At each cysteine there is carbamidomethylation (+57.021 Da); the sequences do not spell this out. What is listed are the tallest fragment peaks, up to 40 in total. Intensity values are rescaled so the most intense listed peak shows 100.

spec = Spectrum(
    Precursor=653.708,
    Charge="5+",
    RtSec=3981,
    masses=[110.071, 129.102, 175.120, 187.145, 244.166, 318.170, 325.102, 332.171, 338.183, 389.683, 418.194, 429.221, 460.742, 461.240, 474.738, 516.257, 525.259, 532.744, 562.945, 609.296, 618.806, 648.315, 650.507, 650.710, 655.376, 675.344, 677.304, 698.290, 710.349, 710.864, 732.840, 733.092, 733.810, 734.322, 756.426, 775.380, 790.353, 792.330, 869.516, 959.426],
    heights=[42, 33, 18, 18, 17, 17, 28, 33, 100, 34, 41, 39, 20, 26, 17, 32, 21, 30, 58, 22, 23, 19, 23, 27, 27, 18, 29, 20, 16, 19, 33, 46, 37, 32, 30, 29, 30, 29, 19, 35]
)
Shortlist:
- RGNTPHDGITWIAEHLADTDSGKDSHDYR - very strong, 99%
Molecular formula: C138H206N44O49
Calculated mass: 3263.4980 Da
Cleavages seen: 14 of 28
Source protein: Transmembrane protein (TGME49_258870, S8F787)
Residues: 197-225
Organism: Toxoplasma gondii
Measured neutral mass: 3263.504 Da
Residues whose order the peaks leave open: R1-T4, P5-H6, W11-H15, D18-D20, S21-K23, S25-D27
Interpreted peaks: imm H = 110.071, y1 = 175.120, b6^2 = 332.171, y2 = 338.183, b7^2 = 389.683, b8^2 = 418.194, b4 = 429.221, b9^2 = 474.738, b10-H2O^2 = 516.257, b10^2 = 525.259, y9^2 = 532.744, b11-H2O^2 = 609.296, y5 = 677.304, y12^2 = 698.290, y13^2 = 733.810, y14^2 = 790.353, y6 = 792.330, y8-H2O = 959.426

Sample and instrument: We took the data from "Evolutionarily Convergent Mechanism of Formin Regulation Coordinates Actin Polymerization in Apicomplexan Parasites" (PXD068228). Sample: Toxoplasma gondii ME49. Sample details: strain: ME49; extract: in-gel tryptic digest. For digestion, trypsin was used. For these measurements the instrument was Orbitrap Eclipse.